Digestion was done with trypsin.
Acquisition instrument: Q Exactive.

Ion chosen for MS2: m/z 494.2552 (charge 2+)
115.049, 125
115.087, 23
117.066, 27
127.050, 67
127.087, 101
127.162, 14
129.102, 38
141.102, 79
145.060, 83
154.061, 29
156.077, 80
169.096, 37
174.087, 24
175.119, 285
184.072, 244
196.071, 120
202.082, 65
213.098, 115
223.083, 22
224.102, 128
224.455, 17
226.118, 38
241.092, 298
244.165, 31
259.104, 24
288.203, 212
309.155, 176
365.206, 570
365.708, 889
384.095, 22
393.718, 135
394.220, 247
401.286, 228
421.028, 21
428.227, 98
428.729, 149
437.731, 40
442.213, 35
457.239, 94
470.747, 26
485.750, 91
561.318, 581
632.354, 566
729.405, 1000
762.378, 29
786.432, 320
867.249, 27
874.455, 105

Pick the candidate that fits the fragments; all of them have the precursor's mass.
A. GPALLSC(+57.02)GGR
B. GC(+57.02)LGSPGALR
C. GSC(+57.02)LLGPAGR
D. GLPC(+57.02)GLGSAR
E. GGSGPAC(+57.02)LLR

E
The counts of b and y ions that match are 3 for A, 2 for B, 2 for C, 1 for D and 12 for E.

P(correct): 0.99
Assigned peaks: y1 = 175.119, y2 = 288.203, y3 = 401.286, y4 = 561.318, y5 = 632.354, y6 = 729.405, y6²⁺ = 365.206, y7 = 786.432, y7²⁺ = 393.718, b2 = 115.049, b3 = 202.082, b4 = 259.104, y8-H2O²⁺ = 428.227, b3-H2O = 184.072, b4-H2O = 241.092, a3 = 174.087, int GS-CO = 117.066, int GS-H2O = 127.050, int PA-CO = 141.102, int GS = 145.060, int PA = 169.096, int GPA = 226.118, int PAC(+57.02)L = 442.213